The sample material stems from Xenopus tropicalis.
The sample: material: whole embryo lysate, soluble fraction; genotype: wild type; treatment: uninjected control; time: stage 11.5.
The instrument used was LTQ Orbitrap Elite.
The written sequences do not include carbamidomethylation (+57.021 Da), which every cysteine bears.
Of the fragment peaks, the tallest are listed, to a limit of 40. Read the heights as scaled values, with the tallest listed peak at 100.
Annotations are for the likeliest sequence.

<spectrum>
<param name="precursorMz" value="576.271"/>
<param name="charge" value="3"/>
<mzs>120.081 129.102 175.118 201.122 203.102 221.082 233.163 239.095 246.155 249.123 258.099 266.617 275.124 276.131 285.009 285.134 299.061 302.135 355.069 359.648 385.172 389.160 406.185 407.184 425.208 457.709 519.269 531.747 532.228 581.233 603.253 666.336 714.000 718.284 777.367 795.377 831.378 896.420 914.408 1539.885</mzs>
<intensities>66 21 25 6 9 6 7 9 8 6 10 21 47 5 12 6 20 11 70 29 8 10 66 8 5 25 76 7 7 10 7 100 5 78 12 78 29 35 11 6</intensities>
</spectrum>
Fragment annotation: 120.08 Imm-F | 175.12 y1 | 246.16 y2 | 258.10 b4-NH3 2+ | 266.62 b4 2+ | 275.12 b2 | 276.13 b2 M+1 | 302.14 b5 2+ | 359.65 b6 2+ | 385.17 b3-H2O | 389.16 y3-NH3 | 406.19 y3 | 407.18 b7-H2O 2+ | 457.71 b8-H2O 2+ | 519.27 y4 | 532.23 b4 | 603.25 b5 | 666.34 y5 | 718.28 b6 | 777.37 y6-H2O | 795.38 y6 | 831.38 b7 | 896.42 y7 | 914.41 b8-H2O
First choice: HHQEADLTEFLCAR
Reliability: near certain, 99%
Modified residues: only the fixed ones; Theoretical neutral mass: 1725.7893 Da; Matched intensity: 79%; Bond coverage: 11 of 13; Source protein: Protein canopy homolog 3 (cnpy3, Q5HZV5); Neutral mass: 1725.791 Da; Order taken from the database: Q3-E4